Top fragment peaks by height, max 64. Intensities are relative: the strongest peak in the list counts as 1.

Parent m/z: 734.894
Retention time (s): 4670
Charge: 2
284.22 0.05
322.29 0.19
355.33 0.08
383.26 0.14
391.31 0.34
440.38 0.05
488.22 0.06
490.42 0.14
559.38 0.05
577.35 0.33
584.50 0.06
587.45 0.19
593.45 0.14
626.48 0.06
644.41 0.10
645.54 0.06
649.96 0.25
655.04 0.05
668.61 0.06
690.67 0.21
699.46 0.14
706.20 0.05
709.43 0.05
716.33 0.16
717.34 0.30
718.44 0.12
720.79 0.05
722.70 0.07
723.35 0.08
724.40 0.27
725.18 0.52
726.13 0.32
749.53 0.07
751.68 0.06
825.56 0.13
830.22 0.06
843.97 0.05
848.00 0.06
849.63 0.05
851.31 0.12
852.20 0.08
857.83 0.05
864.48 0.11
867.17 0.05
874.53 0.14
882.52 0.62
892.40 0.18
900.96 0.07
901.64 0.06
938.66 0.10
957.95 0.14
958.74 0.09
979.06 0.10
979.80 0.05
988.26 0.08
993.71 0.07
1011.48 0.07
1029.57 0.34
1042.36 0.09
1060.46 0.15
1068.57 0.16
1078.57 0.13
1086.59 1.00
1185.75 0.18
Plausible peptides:
#1 VALVGFGTFSVSER, probability 0.99
Modified residues: none
Elemental formula: C67H105N17O20
Monoisotopic mass: 1467.7722 Da
Share of listed intensity explained: 53%
Cleavages seen: 10 of 13
Protein match: DNA-binding protein HU-beta (hupB, A0A0P0EZV0)
Position in protein: 42-55
Taxon: Bacteroides thetaiotaomicron
Residues the ladder does not order: V1-A2, S12-R14
Peak annotations:
b3 284.22
a4 355.33
b4 383.26
y3 391.31
b5 440.38
y4 490.42
y5 577.35
b6 587.45
y11²⁺ 593.45
b7-H2O 626.48
b7 644.41
y12²⁺ 649.96
y6 724.40
y7 825.56
y8-H2O 864.48
b9-H2O 874.53
y8 882.52
y9-H2O 1011.48
y9 1029.57
y10-H2O 1068.57
b11 1078.57
y10 1086.59
y11 1185.75

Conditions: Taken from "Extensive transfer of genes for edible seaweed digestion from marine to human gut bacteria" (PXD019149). The sample is from Bacteroides thetaiotaomicron. Sample details: strain: 3731. The sample was digested using trypsin. Setup: LTQ Orbitrap Classic, CID. Low-resolution MS/MS; allow 0.5 m/z on fragment masses.